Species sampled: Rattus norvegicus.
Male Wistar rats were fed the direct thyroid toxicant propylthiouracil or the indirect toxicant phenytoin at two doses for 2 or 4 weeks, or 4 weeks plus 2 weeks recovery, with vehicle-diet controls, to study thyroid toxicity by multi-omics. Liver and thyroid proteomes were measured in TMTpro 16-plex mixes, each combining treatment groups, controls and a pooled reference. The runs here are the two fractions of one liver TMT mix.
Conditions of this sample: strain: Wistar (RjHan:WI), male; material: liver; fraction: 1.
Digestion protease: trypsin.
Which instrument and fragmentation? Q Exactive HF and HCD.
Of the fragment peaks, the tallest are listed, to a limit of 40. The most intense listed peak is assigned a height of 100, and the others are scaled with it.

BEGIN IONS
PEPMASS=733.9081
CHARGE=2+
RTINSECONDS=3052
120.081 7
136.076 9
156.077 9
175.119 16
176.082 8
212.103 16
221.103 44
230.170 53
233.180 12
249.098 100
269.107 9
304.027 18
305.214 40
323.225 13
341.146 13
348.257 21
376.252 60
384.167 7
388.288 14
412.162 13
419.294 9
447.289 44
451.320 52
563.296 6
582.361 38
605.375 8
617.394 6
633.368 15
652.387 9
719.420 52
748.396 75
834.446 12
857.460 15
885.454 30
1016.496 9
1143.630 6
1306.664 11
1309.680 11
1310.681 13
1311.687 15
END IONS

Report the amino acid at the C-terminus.
That is lysine (K).

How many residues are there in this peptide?
The peptide is 7 residues long.

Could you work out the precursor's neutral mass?
1465.802 Da, which is the difference m/z − 1.00728 multiplied by 2.

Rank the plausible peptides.
[+304.2071]-AAWDHMK[+304.2071]
Estimated confidence: 99%

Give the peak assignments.
451.32: y1 | 582.36: y2 | 719.42: y3 | 834.45: y4 | 376.25: b1 | 447.29: b2 | 633.37: b3 | 748.40: b4 | 885.45: b5 | 1016.50: b6 | 348.26: a1 | 419.29: a2 | 605.38: a3 | 857.46: a5 | 269.11: int(HM) | 305.21: tag ion